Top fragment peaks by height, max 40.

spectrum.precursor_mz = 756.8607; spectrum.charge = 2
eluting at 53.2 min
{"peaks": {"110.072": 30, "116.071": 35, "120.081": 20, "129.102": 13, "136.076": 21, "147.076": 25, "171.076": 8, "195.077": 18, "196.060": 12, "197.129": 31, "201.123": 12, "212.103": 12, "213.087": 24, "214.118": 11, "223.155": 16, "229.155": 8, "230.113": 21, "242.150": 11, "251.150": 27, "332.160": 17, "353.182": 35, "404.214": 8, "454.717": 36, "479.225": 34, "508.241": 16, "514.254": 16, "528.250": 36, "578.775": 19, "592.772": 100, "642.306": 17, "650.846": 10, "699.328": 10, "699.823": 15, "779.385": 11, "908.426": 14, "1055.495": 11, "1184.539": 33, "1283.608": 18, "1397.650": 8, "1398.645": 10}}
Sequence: HLIYHDEFEVNP
Est. probability: 99%
Mods: none
Formula: C70H97N17O21
Precursor mass error: +1.6 ppm
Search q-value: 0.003
From protein: DUF4440 domain-containing protein (CELE_Y105C5B.5, Q9U315)
Taxon: Caenorhabditis elegans
Neutral mass: 1511.707 Da
Residues the ladder does not order: H1-L2, I3-D6
Peaks accounted for: H immonium (110.072); y1+ (116.071); F immonium (120.081); Y immonium (136.076); y2-H2O+ (212.103); y2-NH3+ (213.087); internal VN (214.118); a2+ (223.155); y2+ (230.113); b2+ (251.150); b7++ (454.717); b8++ (528.250); b9++ (592.772); b10++ (642.306); b11++ (699.328); b6+ (779.385); b7+ (908.426); b8+ (1055.495); b9+ (1184.539); b10+ (1283.608); b11+ (1397.650); b11+ iso1 (1398.645)

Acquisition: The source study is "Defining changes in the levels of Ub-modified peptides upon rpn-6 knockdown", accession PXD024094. The sample is from Caenorhabditis elegans. Recorded for this sample: material: whole worms; genotype: wild type; time: day 5 of adulthood; extract: diGly (K-ε-GG) peptide enrichment; treatment: vector RNAi (control). Protease: trypsin. Precursors were fragmented using HCD; instrument: Q Exactive HF.